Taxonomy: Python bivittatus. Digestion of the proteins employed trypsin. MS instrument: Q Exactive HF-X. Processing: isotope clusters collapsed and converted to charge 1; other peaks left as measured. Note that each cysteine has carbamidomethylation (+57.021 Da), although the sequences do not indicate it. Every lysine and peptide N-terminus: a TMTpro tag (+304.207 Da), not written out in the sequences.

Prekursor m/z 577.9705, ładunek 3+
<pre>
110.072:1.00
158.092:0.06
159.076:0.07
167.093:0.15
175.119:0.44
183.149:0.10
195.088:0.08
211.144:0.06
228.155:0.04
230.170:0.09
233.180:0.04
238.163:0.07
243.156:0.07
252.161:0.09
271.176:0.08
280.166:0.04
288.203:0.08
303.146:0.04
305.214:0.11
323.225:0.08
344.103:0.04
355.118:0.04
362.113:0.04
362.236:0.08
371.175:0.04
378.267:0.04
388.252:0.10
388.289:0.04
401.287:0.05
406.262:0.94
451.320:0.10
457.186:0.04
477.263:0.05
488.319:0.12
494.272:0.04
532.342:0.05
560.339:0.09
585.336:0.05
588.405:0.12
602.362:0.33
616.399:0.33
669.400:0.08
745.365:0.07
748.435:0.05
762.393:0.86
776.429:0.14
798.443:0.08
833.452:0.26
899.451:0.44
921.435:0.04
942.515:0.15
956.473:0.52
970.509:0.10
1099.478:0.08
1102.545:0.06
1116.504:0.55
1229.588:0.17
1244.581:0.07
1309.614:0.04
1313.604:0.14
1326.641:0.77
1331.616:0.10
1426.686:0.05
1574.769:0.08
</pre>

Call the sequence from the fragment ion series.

The precursor appears at m/z 577.9705 with charge 3+; its neutral mass is 1730.890 Da.

y ions in order from the C-terminus, measured from water plus a proton (19.018):
y1 175.119: +156.101 = R
y2 288.203: +113.084 = L/I
y3 401.287: +113.084 = L/I
y4 488.319: +87.032 = S
y5 602.362: +114.043 = N
y6 762.393: +160.031 = C(+57.02)
y7 899.451: +137.058 = H
y8 956.473: +57.022 = G
y9 1116.504: +160.031 = C(+57.02)
y10 1229.588: +113.084 = L/I
y11 1326.641: +97.053 = P
Going from the last y ion to the whole peptide (MH+): 405.26 = T with the terminal +304.21

b ions read from the N-terminal end; the starting point is a proton (1.007):
b1 406.262: +405.255 = T with the terminal +304.21
b3 616.399: +210.137 = maybe L/I + P; order not shown
b4 776.429: +160.030 = C(+57.02)
b5 833.452: +57.023 = G
b6 970.509: +137.057 = H
b8 1244.581: +274.072 = maybe C(+57.02) + N; order not shown
b9 1331.616: +87.035 = S
From the final b ion to the whole peptide (MH+ minus water): 382.27 = a gap that this step does not resolve

The peptide comes out as TPLCGHCNSIIR, calculated mass 1730.888 Da. Caveat: nothing in these steps tells L from I.

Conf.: 0.99
Fragment annotation: immonium H 110.072 | y1-NH3 158.092 | GH-CO internal 167.093 | y1 175.119 | PL-CO internal 183.149 | GH internal 195.088 | PL internal 211.144 | y2-NH3 271.176 | y2 288.203 | whole tag 305.214 | CNS-H2O internal 344.103 | CGH internal 355.118 | CNS internal 362.113 | PLC internal 371.175 | a1 378.267 | y3 401.287 | b1 406.262 | y4 488.319 | y5-NH3 585.336 | a3 588.405 | y5 602.362 | b3 616.399 | y6-NH3 745.365 | a4 748.435 | y6 762.393 | b4 776.429 | b5 833.452 | y7 899.451 | a6 942.515 | y8 956.473 | b6 970.509 | y9-NH3 1099.478 | y9 1116.504 | y10 1229.588 | b8 1244.581 | y11-NH3 1309.614 | b9-H2O 1313.604 | y11 1326.641 | b9 1331.616 | b10-H2O 1426.686